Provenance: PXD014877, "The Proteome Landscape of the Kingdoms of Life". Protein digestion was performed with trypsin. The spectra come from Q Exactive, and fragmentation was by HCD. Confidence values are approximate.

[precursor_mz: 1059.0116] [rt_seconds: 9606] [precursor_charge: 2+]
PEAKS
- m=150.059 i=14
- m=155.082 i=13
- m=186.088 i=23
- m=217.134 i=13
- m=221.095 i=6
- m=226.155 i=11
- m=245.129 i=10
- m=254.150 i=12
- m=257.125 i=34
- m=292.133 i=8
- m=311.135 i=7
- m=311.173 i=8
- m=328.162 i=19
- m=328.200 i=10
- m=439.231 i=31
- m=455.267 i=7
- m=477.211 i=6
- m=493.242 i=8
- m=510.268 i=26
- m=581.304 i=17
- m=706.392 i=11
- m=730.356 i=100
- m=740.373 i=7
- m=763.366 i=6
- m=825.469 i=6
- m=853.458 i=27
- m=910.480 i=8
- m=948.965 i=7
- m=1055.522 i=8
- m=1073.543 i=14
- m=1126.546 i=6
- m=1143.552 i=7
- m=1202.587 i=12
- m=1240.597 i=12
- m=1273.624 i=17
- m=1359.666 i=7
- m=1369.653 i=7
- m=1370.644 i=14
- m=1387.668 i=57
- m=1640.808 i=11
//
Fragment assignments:
- y1+, 150.059
- y2+, 221.095
- y3+, 292.133
- y5+, 477.211
- y8+, 730.356
- b2+, 245.129
- b4+, 455.267
- b9+, 740.373
- b10+, 853.458
- b11+, 910.480
- b12+, 1073.543
- b13+, 1202.587
- b14+, 1273.624
- b15+, 1387.668
- b18+, 1640.808
- b15-H2O+, 1369.653
- b15-NH3+, 1370.644
- a2+, 217.134
- a15+, 1359.666
- internal PG, 155.082
- internal AN, 186.088
- internal PGV, 254.150
- internal GQA, 257.125
- internal PGVG, 311.173
- internal GQAA, 328.162
- internal PGVGQ, 439.231
- internal PGVGQA, 510.268
Suggested sequence: FPPLGGGGGIGYEANPGVGQAAM, almost certain
Mods: none
Calculated monoisotopic mass: 2116.0048 Da
Precursor mass error: +1.8 ppm
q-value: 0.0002
Protein match: Splicing factor proline and glutamine rich (SFPQ, A0A1D5P8I3)
Taxon: Gallus gallus